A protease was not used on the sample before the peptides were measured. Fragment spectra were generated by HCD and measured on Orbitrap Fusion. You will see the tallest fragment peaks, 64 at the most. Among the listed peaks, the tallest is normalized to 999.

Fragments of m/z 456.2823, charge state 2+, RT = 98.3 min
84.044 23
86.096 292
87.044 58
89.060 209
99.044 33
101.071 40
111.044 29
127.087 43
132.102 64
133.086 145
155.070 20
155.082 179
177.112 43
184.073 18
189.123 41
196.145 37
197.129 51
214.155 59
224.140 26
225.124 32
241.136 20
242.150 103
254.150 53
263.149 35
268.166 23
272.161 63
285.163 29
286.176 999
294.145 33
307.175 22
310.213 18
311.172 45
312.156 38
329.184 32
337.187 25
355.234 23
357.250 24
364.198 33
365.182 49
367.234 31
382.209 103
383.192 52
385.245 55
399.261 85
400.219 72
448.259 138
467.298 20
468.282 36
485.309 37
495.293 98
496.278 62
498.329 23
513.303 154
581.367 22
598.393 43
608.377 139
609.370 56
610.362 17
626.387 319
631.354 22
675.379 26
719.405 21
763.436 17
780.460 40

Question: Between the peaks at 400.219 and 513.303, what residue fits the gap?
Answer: The observed gap, 113.084, agrees with the residue mass of leucine or isoleucine (L/I), 113.084.

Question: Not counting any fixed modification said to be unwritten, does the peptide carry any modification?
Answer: The answer is no.

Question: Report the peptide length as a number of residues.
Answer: Its length is 9 residues.

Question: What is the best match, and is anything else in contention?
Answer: QLSAILPGL
Certainty: 99%

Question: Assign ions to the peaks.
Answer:
mz,ion
132.102,y1
189.123,y2
286.176,y3
399.261,y4
242.150,b2
329.184,b3
400.219,b4
513.303,b5
626.387,b6
780.460,b8
268.166,y3-H2O
224.140,b2-H2O
225.124,b2-NH3
311.172,b3-H2O
312.156,b3-NH3
382.209,b4-H2O
383.192,b4-NH3
495.293,b5-H2O
496.278,b5-NH3
608.377,b6-H2O
763.436,b8-NH3
101.071,a1
214.155,a2
485.309,a5
598.393,a6
127.087,PG-CO internal
155.082,PG internal
254.150,LSA-H2O internal
272.161,LSA internal
385.245,LSAI internal
84.044,immonium Q-NH3
86.096,immonium L/I

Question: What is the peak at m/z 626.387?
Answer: The annotation at m/z 626.387 is b6, which stands for the first 6 residues (QLSAIL), charge 1+.

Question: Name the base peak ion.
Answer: Assignment for m/z 286.176: y3, i.e. the last 3 residues (PGL), charge 1+.

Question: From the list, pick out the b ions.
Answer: b2, b3, b4, b5, b6 and b8.